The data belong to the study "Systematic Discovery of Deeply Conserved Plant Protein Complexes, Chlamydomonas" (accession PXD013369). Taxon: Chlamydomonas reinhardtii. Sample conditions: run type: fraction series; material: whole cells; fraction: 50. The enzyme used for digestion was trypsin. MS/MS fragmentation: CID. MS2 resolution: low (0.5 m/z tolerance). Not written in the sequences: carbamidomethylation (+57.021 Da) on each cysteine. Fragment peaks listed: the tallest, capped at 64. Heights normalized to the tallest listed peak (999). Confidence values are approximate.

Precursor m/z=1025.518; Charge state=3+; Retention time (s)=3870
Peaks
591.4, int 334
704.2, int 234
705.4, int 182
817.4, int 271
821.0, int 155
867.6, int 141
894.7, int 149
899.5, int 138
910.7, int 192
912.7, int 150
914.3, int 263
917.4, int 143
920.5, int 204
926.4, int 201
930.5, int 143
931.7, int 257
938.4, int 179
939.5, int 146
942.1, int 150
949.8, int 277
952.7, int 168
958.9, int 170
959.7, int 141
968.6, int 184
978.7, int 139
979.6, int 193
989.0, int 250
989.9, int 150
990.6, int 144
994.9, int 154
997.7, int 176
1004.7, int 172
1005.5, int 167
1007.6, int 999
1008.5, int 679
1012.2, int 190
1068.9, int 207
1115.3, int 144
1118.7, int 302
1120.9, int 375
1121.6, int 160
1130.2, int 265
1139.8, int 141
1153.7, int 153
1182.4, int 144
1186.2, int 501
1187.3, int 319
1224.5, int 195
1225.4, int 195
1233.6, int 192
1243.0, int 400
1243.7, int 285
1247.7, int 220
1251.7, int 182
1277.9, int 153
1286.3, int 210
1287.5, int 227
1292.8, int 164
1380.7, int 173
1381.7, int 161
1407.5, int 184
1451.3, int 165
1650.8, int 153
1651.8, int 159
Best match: SIAEM(ox)GAYVSLLEYNGIEGMILLSELSR - good
Modifications: oxidation on M5
Monoisotopic mass: 3073.5352 Da
Share of listed intensity explained: 40%
Bond coverage: 11 of 27
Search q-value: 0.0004
Protein: S1 motif domain-containing protein (CHLRE_12g490000v5, A0A2K3D261)
Protein positions: 27-54
Organism: Chlamydomonas reinhardtii
Observed mass: 3073.532 Da
Stretches of unproven order: S1-V9, S10-L12, Y14-I17, E18-G19, E25-L26, S27-R28
Marked peaks: [(591.4, "y5"), (704.2, "y6"), (817.4, "y7"), (912.7, "y16²⁺"), (914.3, "b17²⁺"), (930.5, "y8"), (938.4, "b9"), (1007.6, "b19²⁺"), (1068.9, "y19²⁺"), (1118.7, "y10 or y20²⁺"), (1120.9, "b21-H2O²⁺"), (1186.2, "b22²⁺"), (1233.6, "b12-H2O or b23-H2O²⁺"), (1243.0, "b23²⁺"), (1247.7, "y11"), (1251.7, "b12"), (1286.3, "b24²⁺"), (1380.7, "b13"), (1381.7, "b13 M+1"), (1407.5, "b26²⁺")]